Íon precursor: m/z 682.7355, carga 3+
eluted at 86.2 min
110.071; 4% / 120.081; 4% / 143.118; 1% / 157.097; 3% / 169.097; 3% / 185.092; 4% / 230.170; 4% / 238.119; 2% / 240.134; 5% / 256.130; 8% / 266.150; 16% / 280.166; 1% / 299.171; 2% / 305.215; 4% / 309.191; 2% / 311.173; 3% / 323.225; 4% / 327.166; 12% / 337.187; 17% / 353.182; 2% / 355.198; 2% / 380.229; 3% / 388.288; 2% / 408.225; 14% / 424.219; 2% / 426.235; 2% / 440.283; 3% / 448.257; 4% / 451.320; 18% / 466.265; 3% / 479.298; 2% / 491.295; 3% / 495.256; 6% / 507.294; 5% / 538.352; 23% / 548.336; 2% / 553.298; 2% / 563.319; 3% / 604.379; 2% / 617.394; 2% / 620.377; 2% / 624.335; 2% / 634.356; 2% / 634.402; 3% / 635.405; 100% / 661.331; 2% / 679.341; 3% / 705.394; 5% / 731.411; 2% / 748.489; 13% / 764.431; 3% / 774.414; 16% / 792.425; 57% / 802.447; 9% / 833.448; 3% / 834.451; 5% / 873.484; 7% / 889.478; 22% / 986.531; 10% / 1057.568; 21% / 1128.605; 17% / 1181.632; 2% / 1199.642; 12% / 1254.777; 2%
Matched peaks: y1 +K(+304.21) (451.320), y2 +S (538.352), y3 +P (635.405), y4 +L (748.489), y10 (1254.777), b2 +SP (185.092), b3 +A (256.130), b4 +A (327.166), b5 +P (424.219), b6 +A (495.256), b8 +PS (679.341), b9 +L (792.425), b10 +P (889.478), b11 +P (986.531), b12 +A (1057.568), b13 +A (1128.605), b14 +A (1199.642), y3-H2O (617.394), b3-H2O (238.119), b8-H2O (661.331), b9-H2O (774.414), b14-H2O (1181.632), a2 (157.097), a4 (299.171), a9 (764.431), int(PA) (169.097), int(PAA) (240.134), int(PAP) (266.150), int(AAPA) (311.173), int(PAAP) (337.187), int(PAPS) (353.182), int(PAAPA) (408.225), int(PAPSL) (466.265), int(PPAAAV) (507.294), int(PAPSLP) (563.319), whole tag (305.215)
Putative peptide: SPAAPAPSLPPAAAVLPSK(+304.21)
Confidence in the match: confident
Not ruled out: none
Formula: C88[13C]7H157N21[15N]2O26
Monoisotopic mass: 2045.1846 Da
Share of listed intensity explained: 83%
Cleavages seen: 16 of 18
Source protein: Reticulon-4 (Rtn4, Q9JK11)
Position in protein: 111-129
Protein's organism: Rattus norvegicus
Residues the ladder does not order: S1-P2, P7-S8

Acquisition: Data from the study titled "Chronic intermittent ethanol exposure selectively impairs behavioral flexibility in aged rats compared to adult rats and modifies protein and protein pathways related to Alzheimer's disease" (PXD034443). Species sampled: Rattus norvegicus. The sample: material: hippocampus; time: young adult (8 weeks old at start); tmt mix: ethanol gavage and water gavage rats; fraction: 4. Proteolysis was carried out with trypsin. The mass spectrometer was Q Exactive HF.